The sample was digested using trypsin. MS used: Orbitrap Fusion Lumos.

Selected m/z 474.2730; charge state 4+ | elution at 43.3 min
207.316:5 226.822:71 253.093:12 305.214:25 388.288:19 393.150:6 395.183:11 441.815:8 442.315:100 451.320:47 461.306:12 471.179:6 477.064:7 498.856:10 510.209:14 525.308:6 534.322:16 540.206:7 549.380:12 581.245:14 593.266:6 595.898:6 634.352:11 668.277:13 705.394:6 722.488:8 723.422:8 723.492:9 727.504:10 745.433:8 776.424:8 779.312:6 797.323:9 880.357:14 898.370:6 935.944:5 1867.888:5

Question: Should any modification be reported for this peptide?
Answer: Yes, modified as follows: a TMTpro tag on K10 and a TMTpro tag on K11.

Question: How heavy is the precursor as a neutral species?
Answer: 1893.063 Da, from (m/z − 1.00728) × 4.

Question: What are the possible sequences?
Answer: AWHDASETIK(tmtpro)K(tmtpro)
Probability: 0.99

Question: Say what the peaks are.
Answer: y1+ (451.32); y2++ (442.32); y3++ (498.86); y4++ (549.38); b3+ (395.18); b4+ (510.21); b5+ (581.25); b6+ (668.28); b7+ (797.32); b8+ (898.37); b7-H2O+ (779.31); b8-H2O+ (880.36); internal-HD (253.09); whole tag (305.21)

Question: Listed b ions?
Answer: b3, b4, b5, b6, b7 and b8.

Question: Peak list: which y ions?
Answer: y1, y2, y3 and y4.

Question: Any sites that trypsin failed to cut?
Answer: Yes; the enzyme missed 1, after K10.